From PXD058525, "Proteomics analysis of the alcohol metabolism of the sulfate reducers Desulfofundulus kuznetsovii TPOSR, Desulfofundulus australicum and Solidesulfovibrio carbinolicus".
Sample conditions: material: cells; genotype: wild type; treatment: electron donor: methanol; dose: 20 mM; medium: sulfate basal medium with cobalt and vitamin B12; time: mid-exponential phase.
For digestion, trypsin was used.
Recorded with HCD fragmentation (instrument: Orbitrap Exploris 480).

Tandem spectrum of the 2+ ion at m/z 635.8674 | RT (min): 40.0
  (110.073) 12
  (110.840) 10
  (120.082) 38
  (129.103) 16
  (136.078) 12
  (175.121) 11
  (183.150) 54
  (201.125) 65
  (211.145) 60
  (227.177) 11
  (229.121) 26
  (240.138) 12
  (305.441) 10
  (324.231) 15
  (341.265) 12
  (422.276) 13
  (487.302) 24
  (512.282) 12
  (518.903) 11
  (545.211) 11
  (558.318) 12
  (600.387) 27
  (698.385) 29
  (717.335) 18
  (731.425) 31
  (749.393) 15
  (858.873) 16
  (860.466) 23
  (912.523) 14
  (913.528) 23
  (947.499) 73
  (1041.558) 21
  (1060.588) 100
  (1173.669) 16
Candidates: {"PLLSEMIVAAAR": "99%"}
Elemental formula: C56H99N15O16S
Precursor mass error: +6.9 ppm
Intensity explained: 60%
Cleavages seen: 8 of 11
Observed mass: 1269.720 Da
Specificity: one end was not made by the enzyme
What each peak is: 175.121 y1; 183.150 a2; 201.125 internal-LS; 211.145 b2; 227.177 internal-LL; 324.231 b3; 487.302 y5; 600.387 y6; 731.425 y7; 860.466 y8; 947.499 y9; 1060.588 y10; 1173.669 y11